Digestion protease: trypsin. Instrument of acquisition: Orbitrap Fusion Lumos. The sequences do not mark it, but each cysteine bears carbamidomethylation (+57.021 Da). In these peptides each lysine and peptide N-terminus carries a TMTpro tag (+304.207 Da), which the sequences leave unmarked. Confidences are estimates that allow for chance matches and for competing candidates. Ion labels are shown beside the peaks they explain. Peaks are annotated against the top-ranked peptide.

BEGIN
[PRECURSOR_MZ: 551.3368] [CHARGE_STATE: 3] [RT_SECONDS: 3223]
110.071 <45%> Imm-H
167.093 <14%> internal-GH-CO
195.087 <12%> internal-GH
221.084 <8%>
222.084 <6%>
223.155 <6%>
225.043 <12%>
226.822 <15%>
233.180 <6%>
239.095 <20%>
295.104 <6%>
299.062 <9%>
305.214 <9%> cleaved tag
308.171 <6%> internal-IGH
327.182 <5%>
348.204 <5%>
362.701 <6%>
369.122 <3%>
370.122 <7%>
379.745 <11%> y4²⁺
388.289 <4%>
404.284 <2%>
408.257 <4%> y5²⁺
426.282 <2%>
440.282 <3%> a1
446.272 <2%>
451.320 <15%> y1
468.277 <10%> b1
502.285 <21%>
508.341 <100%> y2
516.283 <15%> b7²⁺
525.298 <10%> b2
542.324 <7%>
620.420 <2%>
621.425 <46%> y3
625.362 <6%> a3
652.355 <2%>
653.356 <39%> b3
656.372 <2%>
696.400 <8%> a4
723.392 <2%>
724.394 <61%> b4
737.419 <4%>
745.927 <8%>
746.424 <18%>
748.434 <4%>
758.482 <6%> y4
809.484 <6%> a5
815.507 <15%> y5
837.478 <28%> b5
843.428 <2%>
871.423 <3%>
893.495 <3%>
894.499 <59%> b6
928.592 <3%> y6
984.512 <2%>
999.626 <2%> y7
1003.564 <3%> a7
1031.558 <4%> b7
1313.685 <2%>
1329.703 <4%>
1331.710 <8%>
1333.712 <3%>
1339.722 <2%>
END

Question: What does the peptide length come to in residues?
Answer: Residues: 10.

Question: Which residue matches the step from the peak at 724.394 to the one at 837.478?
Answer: Measured gap 113.084 versus residue mass 113.084: a match to leucine or isoleucine (L/I).

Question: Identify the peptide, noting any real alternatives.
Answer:
* YGQAIGHIGK: high

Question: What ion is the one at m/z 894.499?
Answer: That's b6 at m/z 894.499, in other words the first 6 residues (YGQAIG), charge 1+.